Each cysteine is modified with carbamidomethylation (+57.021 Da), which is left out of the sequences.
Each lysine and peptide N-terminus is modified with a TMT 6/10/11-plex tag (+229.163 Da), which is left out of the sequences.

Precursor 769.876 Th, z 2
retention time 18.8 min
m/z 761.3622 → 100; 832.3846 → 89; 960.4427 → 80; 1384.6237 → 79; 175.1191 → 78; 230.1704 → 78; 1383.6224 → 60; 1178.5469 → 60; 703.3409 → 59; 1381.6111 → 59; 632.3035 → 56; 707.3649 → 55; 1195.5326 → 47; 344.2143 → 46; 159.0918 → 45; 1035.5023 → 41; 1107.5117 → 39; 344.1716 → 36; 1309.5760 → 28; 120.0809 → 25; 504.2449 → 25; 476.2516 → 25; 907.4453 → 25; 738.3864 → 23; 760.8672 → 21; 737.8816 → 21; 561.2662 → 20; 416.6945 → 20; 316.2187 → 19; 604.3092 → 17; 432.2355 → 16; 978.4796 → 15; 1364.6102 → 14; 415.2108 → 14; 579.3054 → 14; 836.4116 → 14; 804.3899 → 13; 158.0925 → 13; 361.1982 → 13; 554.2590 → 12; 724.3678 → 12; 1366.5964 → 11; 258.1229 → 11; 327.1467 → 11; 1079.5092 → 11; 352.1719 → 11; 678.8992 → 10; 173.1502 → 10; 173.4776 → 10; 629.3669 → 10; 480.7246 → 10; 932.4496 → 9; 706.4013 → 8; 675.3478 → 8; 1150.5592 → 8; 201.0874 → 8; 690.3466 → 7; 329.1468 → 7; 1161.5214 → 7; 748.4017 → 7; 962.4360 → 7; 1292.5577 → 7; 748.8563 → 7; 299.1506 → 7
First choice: NCGAAEQFAWR
Confidence: 99%
Modifications: only the fixed ones; Elemental formula: C64[13C]4H100N19[15N]O19S; Calculated mass: 1537.7299 Da; Bonds covered: 10 of 10; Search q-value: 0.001; Protein match: Peptidase M11 gametolysin domain-containing protein (CHLRE_09g396772v5, A0A2K3DEM9)
Ions assigned: y1 +R at 175.1191 | y2 +W at 361.1982 | y3 +A at 432.2355 | y4 +F at 579.3054 | y5 +Q at 707.3649 | y6 +E at 836.4116 | y7 +A at 907.4453 | y8 +A at 978.4796 | y9 +G at 1035.5023 | y10 +C at 1195.5326 | b1 +N at 344.2143 | b2 +C at 504.2449 | b3 +G at 561.2662 | b4 +A at 632.3035 | b5 +A at 703.3409 | b6 +E at 832.3846 | b7 +Q at 960.4427 | b8 +F at 1107.5117 | b9 +A at 1178.5469 | y1-NH3 at 158.0925 | y2-NH3 at 344.1716 | y3-NH3 at 415.2108 | b9-NH3 at 1161.5214 | a1 at 316.2187 | a2 at 476.2516 | a4 at 604.3092 | a5 at 675.3478 | a6 at 804.3899 | a7 at 932.4496 | a8 at 1079.5092 | a9 at 1150.5592 | precursor-H2O++ at 760.8672 | precursor-NH3++ at 761.3622 | internal-AE at 201.0874 | internal-AW at 258.1229 | internal-AEQ at 329.1468 | immonium F at 120.0809 | immonium W at 159.0918 | whole tag at 230.1704

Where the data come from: The sample is from Chlamydomonas reinhardtii. Conditions of this sample: material: extracellular vesicles from culture medium. Protein digestion was performed with trypsin. Instrument: Orbitrap Fusion, HCD.